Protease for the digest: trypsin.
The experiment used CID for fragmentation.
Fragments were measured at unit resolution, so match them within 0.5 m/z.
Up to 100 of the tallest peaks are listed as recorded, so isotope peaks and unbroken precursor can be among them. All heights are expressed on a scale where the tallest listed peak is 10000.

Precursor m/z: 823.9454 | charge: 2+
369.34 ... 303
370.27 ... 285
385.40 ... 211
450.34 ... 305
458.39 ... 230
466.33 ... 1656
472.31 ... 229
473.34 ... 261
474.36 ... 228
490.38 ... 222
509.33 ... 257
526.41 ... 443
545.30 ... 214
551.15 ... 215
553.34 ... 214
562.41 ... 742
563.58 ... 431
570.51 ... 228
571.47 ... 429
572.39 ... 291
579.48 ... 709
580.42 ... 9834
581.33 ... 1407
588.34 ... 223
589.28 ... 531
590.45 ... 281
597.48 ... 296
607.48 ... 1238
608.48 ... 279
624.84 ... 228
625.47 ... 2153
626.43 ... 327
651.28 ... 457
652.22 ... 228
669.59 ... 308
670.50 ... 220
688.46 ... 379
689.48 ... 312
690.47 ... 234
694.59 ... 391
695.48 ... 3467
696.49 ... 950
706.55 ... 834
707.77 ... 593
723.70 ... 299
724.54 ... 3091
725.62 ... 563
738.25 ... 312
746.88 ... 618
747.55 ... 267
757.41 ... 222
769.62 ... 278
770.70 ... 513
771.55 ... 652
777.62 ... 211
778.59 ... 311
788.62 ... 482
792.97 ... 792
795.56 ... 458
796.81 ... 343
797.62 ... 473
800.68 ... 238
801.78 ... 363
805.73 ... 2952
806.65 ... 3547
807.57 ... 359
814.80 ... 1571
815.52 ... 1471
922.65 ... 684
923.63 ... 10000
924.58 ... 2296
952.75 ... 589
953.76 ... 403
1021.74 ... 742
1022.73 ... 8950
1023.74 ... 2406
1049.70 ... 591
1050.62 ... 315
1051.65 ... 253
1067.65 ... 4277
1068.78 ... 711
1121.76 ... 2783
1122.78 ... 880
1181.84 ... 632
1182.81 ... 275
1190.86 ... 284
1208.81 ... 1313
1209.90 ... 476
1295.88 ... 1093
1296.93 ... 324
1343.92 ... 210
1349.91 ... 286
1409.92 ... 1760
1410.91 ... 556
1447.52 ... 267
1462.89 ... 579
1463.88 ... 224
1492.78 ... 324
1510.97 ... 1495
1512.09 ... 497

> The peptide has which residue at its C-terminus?
Arginine, R.

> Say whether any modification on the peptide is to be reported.
Yes, a heavy SILAC label on K1 and a heavy SILAC label on R15.

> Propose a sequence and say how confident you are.
K(+8)TNSSVVVEDNPAIR(+10) [99%]

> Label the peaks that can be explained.
| m/z | ion |
|---|---|
| 923.63 | y8 |
| 580.42 | y5 |
| 1022.73 | y9 |
| 1067.65 | b10 |
| 695.48 | y6 |
| 724.54 | b7 |
| 805.73 | b8-H2O |
| 1121.76 | y10 |
| 1023.74 | y9 M+1 |
| 924.58 | y8 M+1 |
| 625.47 | b6 |
| 1409.92 | y13 |
| 466.33 | y4 |
| 814.80 | precursor-H2O^2 |
| 1510.97 | y14 |
| 581.33 | y5 M+1 |
| 1208.81 | y11 |
| 607.48 | b6-H2O |
| 1295.88 | y12 |
| 696.49 | y6 M+1 |
| 1122.78 | y10 M+1 |
| 706.55 | b7-H2O |
| 562.41 | y5-H2O |
| 1068.78 | b10 M+1 |
| 1181.84 | b11 |
| 1049.70 | b10-H2O |
| 952.75 | b9 |
| 1462.89 | b14 |
| 725.62 | b7 M+1 |
| 1410.91 | y13 M+1 |
| 1512.09 | y14 M+1 |
| 1209.90 | y11 M+1 |
| 795.56 | a8 |
| 526.41 | b5 |
| 953.76 | b9 M+1 |
| 626.43 | b6 M+1 |
| 1296.93 | y12 M+1 |
| 369.34 | y3 |
| 597.48 | a6 |
| 1349.91 | b13 |
| 1190.86 | y11-H2O |
| 1182.81 | b11 M+1 |
| 509.33 | b5-NH3 |
| 1463.88 | b14 M+1 |

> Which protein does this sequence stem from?
Large ribosomal subunit protein uL30 (rpmD, A6QJ74), residues 30 to 44.